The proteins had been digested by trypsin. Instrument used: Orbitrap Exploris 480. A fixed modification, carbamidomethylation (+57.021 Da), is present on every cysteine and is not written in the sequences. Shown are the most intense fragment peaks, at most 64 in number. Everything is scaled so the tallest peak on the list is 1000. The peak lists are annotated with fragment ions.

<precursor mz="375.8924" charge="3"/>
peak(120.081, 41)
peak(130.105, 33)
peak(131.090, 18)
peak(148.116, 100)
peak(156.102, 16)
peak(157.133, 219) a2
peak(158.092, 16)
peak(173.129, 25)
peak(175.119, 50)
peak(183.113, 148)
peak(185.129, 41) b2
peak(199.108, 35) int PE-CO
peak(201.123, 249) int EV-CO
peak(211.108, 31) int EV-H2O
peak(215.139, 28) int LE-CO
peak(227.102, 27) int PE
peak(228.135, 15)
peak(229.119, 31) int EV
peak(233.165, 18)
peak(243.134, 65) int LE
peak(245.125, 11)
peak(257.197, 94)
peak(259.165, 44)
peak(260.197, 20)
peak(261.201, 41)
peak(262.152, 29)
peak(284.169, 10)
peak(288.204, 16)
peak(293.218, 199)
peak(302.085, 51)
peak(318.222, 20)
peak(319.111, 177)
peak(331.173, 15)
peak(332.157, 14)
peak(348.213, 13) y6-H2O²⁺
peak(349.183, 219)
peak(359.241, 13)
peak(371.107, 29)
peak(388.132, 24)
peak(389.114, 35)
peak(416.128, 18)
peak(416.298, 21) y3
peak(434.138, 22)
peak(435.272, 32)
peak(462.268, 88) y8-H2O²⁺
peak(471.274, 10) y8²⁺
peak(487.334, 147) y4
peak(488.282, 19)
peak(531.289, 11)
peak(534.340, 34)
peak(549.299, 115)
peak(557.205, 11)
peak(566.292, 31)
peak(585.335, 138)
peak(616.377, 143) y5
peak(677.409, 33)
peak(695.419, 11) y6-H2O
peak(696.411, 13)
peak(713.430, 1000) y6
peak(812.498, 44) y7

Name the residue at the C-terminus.
Lysine, i.e. K.

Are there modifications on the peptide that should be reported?
No, none to report.

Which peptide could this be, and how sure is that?
ALEVPEAIRK [0.99]

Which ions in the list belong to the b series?
b2.

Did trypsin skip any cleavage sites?
1: after R9.

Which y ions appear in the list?
y3, y4, y5, y6, y7 and y8.